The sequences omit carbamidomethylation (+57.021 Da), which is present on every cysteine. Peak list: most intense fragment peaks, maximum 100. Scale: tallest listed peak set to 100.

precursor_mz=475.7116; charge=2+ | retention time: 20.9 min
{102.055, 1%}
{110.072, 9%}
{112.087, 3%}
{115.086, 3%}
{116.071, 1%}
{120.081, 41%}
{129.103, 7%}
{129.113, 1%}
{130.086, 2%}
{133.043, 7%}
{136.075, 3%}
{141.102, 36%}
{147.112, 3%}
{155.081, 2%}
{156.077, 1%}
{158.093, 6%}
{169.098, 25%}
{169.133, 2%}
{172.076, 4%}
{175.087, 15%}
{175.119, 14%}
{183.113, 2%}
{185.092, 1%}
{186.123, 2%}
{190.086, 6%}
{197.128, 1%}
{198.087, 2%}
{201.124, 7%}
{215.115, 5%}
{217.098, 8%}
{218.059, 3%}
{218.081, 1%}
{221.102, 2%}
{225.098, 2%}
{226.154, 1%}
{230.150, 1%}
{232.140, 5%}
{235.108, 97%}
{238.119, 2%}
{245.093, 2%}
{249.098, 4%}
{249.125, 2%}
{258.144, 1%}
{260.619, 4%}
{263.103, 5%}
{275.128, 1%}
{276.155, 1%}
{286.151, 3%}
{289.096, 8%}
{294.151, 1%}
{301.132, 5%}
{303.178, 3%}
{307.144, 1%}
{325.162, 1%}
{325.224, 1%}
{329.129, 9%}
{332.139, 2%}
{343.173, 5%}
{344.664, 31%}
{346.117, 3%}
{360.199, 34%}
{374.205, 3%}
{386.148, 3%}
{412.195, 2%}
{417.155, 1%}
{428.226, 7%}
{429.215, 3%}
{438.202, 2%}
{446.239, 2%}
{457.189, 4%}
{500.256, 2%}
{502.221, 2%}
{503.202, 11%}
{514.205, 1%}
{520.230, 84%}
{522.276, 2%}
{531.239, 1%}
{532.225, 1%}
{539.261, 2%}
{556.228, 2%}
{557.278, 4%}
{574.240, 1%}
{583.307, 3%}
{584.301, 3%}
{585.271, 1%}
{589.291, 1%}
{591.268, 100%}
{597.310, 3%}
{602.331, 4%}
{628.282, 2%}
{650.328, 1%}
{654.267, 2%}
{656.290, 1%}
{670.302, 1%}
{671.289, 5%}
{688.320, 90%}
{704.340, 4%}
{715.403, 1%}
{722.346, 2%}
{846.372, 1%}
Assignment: DFPACGAGR, probability 0.99
Formula: C39H59N13O13S | Calculated mass: 949.4076 Da | Precursor mass error: +1.1 ppm | Precursor neutral mass: 949.409 Da
Annotation: 112.087 -> imm(R-NH3), 120.081 -> imm(F), 129.113 -> imm(R), 133.043 -> imm(C(cam)), 141.102 -> int. PA-CO, 158.093 -> y1-NH3+, 169.098 -> int. PA, 175.119 -> y1+, 215.115 -> y2-NH3+, 218.059 -> int. CG, 232.140 -> y2+, 235.108 -> a2+, 245.093 -> b2-H2O+, 260.619 -> y5++, 263.103 -> b2+, 286.151 -> y3-NH3+, 289.096 -> int. ACG, 303.178 -> y3+, 329.129 -> int. PAC, 343.173 -> y4-NH3+, 344.664 -> y7++, 346.117 -> int. CGAG, 360.199 -> y4+, 386.148 -> int. PACG, 457.189 -> int. PACGA, 503.202 -> y5-NH3+, 514.205 -> int. PACGAG, 520.230 -> y5+, 574.240 -> y6-NH3+, 591.268 -> y6+, 671.289 -> y7-NH3+, 688.320 -> y7+

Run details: Sample details: run type: standard. Which fragmentation method? HCD. Sample: chemically synthesised peptides.